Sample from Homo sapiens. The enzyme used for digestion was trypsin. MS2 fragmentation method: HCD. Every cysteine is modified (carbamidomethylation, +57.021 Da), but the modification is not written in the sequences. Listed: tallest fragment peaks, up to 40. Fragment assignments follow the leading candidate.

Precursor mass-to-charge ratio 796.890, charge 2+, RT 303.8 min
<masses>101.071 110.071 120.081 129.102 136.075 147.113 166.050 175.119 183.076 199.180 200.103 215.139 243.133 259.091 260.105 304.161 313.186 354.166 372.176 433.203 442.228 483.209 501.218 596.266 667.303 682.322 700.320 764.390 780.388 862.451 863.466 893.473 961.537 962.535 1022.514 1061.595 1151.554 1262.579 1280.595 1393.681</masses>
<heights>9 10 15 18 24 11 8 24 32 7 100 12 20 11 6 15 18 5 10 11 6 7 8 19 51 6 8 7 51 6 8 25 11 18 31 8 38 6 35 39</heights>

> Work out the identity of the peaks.
y1 (175.119), y2 (304.161), y3 (433.203), y4 (596.266), y5 (667.303), y6 (780.388), y7 (893.473), y8 (1022.514), y9 (1151.554), y10 (1280.595), y11 (1393.681), b2 (200.103), b3 (313.186), b4 (442.228), b6 (700.320), y10-18 (1262.579), b2-17 (183.076), int LE-28 (215.139), int LE (243.133), int EE (259.091), int LEE-18 (354.166), int LEE (372.176), int LEEE (501.218), imm Q (101.071), imm Y (136.075)

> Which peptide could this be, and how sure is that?
AQLEEEIIAYEER
Conf.: confident

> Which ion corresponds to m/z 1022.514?
m/z 1022.514 is y8: the last 8 residues (EIIAYEER), charge 1+.

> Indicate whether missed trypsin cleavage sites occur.
Missed cleavages: none.

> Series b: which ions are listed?
b2, b3, b4 and b6.